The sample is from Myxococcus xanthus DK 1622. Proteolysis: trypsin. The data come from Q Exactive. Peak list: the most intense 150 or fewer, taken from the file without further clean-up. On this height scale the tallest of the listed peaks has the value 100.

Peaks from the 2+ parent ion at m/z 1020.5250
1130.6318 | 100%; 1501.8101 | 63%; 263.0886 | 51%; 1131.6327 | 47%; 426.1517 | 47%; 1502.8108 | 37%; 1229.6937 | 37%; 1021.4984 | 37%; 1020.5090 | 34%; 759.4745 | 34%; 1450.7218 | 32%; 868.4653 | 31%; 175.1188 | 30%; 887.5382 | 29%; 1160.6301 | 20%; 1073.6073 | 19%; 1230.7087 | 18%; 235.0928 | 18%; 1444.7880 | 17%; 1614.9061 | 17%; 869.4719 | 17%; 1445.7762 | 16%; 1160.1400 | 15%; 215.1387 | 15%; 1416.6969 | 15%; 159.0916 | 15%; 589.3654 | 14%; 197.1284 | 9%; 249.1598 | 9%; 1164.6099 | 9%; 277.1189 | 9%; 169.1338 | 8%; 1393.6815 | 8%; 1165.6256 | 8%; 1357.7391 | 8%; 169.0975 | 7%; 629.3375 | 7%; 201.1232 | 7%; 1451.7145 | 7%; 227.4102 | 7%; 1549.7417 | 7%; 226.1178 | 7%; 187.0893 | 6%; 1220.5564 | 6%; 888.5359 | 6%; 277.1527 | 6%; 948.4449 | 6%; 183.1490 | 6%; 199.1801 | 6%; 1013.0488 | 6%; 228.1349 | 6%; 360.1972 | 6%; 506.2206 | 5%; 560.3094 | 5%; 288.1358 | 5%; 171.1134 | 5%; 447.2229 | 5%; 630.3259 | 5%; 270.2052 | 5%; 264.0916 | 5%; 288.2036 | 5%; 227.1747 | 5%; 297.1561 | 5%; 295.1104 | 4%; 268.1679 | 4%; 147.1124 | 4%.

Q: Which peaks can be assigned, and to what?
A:
y1 +R 175.1188
y2 +L 288.2036
y5 +STL 589.3654
y7 +GL 759.4745
y8 +Q 887.5382
y9 +W 1073.6073
y10 +G 1130.6318
y11 +V 1229.6937
y13 +SQ 1444.7880
y14 +G 1501.8101
y15 +L 1614.9061
b2 +MM 263.0886
b3 +Y 426.1517
a2 235.0928
LG internal 171.1134
TL-H2O internal 197.1284
LL-CO internal 199.1801
LS internal 201.1232
TL internal 215.1387
LL internal 227.1747
QV internal 228.1349
YL-CO internal 249.1598
YL internal 277.1527
MY internal 295.1104
immonium W 159.0916
b2 isotope 264.0916
y8 isotope 888.5359
y10 isotope 1131.6327
y14 isotope 1502.8108

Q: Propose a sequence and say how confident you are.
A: {"MMYLGSQVGWQGLSTLLR": 0.99}

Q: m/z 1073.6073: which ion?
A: m/z 1073.6073 = y9; the last 9 residues (WQGLSTLLR), charge 1+.

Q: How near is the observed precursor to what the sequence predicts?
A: With a calculated m/z of 1020.5239, the error comes to +1.1 ppm.

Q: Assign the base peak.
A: Peak m/z 1130.6318 -> y10: the last 10 residues (GWQGLSTLLR), charge 1+.

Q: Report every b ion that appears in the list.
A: b2 and b3.